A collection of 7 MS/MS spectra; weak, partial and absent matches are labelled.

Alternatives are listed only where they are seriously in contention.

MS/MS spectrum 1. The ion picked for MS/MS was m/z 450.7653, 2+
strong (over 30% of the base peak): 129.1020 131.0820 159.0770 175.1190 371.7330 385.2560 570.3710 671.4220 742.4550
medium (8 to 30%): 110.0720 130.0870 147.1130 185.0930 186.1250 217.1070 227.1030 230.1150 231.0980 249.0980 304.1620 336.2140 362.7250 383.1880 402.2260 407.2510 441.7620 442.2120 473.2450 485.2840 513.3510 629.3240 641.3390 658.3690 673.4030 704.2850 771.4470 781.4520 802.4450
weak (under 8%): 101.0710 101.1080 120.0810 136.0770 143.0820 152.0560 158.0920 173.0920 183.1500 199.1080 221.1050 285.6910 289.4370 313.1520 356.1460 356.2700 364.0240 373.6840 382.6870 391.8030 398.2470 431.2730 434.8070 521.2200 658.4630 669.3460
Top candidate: SAATGKPLR, good
Calculated monoisotopic mass: 899.5189 Da
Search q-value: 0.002
Protein: Tyrosine--tRNA ligase (tyrS, Q2SZ62)
Taxon: Burkholderia thailandensis
Annotation:
mz,ion
101.1080,Imm-K
131.0820,a2
143.0820,internal-AA
158.0920,y1-NH3
159.0770,b2
173.0920,internal-AT
175.1190,y1
186.1250,internal-GK
230.1150,b3
285.6910,y5++
313.1520,b4-H2O
336.2140,y6++
362.7250,y7-H2O++
371.7330,y7++
385.2560,y3
398.2470,y8-H2O++
407.2510,y8++
441.7620,precursor-H2O++
513.3510,y4
570.3710,y5
671.4220,y6
742.4550,y7

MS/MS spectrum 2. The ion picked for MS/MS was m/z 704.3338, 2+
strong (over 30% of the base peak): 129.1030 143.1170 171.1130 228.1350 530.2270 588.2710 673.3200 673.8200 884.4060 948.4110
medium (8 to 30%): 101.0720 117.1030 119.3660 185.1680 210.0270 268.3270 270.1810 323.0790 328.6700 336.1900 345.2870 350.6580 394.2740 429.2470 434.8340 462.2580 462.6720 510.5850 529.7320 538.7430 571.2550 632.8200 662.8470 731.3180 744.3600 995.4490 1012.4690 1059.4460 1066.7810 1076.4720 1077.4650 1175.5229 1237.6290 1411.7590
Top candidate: no confident match

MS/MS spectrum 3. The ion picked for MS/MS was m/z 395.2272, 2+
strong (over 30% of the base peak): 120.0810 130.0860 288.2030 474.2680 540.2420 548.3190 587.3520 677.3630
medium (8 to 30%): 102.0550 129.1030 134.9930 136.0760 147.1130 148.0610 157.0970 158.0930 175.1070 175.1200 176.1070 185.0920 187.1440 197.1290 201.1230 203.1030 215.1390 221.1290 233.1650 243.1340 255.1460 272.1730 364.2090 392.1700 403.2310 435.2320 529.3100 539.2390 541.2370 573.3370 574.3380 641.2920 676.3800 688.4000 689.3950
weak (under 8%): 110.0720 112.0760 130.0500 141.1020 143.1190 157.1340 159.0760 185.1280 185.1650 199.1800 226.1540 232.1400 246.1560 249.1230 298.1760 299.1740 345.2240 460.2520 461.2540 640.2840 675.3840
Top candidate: TTLADLR, good
Calculated monoisotopic mass: 788.4392 Da
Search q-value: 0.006
Protein: Pyridoxine/pyridoxamine 5'-phosphate oxidase (pdxH, Q2T0M6)
Taxon: Burkholderia thailandensis
Annotation:
mz,ion
158.0930,y1-NH3
175.1070,a2
175.1200,y1
185.0920,b2-H2O
203.1030,b2
288.2030,y2
298.1760,b3-H2O
403.2310,y3
474.2680,y4
587.3520,y5
688.4000,y6

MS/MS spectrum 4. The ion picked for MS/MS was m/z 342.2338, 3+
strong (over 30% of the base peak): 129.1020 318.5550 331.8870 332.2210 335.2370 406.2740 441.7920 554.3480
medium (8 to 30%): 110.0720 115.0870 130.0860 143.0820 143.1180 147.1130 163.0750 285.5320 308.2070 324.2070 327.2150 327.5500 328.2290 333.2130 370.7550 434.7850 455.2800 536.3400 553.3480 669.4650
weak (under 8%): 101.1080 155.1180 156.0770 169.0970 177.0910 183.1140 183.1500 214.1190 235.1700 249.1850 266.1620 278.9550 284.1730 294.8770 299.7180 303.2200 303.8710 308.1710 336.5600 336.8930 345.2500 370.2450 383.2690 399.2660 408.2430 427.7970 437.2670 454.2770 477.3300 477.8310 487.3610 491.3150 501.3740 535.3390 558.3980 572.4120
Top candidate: unassigned

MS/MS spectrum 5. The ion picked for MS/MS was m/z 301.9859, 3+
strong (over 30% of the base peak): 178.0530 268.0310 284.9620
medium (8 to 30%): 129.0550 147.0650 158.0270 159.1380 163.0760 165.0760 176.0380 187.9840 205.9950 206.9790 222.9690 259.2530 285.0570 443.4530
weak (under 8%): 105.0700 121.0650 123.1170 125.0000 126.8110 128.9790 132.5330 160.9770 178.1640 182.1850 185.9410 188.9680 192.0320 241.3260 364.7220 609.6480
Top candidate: none found

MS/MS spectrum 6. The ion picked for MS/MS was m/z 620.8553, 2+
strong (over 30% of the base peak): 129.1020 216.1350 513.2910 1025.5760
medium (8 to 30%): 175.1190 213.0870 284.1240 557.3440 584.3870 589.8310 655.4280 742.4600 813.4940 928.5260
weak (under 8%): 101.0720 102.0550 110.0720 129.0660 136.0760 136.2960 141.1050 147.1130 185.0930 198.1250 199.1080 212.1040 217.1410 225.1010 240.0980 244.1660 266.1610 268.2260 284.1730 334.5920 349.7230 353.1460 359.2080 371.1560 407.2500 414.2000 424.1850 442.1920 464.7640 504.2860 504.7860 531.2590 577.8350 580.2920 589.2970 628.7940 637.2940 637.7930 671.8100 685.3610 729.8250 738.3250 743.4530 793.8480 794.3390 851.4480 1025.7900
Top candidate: SKPDASAPALKR, firm
Calculated monoisotopic mass: 1239.6935 Da
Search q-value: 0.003
Protein: Probable cytosol aminopeptidase (pepA, Q2T0C0)
Taxon: Burkholderia thailandensis
Annotation:
mz,ion
175.1190,y1
185.0930,internal-PD-CO
198.1250,b2-H2O
199.1080,b2-NH3
213.0870,internal-PD
216.1350,b2
217.1410,b2 isotope
284.1240,internal-PDA
371.1560,internal-PDAS
407.2500,y8++
442.1920,internal-PDASA
464.7640,y9++
504.2860,y10-H2O++
504.7860,y10-NH3++
513.2910,y10++
584.3870,y5
655.4280,y6
742.4600,y7
813.4940,y8
928.5260,y9
1025.5760,y10

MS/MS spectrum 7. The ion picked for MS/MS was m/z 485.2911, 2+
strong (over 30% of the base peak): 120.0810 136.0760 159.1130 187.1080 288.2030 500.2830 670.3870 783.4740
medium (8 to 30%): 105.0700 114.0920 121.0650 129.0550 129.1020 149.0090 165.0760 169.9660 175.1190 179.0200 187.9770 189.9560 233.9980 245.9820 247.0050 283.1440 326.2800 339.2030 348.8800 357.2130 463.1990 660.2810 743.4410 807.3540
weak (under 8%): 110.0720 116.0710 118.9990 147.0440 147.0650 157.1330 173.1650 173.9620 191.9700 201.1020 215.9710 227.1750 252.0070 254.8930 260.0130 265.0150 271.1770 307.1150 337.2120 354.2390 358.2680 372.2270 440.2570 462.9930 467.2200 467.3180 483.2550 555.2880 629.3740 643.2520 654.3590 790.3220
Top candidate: SVLGIPDLR, good
Calculated monoisotopic mass: 968.5655 Da
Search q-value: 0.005
Protein: Hypothetical phosphopantetheine-containing protein (BTH_II1225, Q2T5X8)
Taxon: Burkholderia thailandensis
Annotation:
mz,ion
159.1130,a2
175.1190,y1
187.1080,b2
271.1770,y2-NH3
288.2030,y2
339.2030,b4-H2O
357.2130,b4
483.2550,y4-NH3
500.2830,y4
670.3870,y6
783.4740,y7

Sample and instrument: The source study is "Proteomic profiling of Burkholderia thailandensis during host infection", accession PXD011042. Species in the dataset: Homo sapiens and Burkholderia thailandensis. The study applies BONCAT labelling (azidonorleucine incorporated through an engineered methionyl-tRNA synthetase, then biotin click chemistry and streptavidin enrichment) to Burkholderia thailandensis. It profiles the bacterial proteome during infection of A549 human lung epithelial cells and compares it with bacterial monoculture in LB. Input lysates and enriched eluates were analysed, with three biological replicates per condition for the quantitative comparison. Protein cleavage by trypsin. The spectra were recorded on Q Exactive.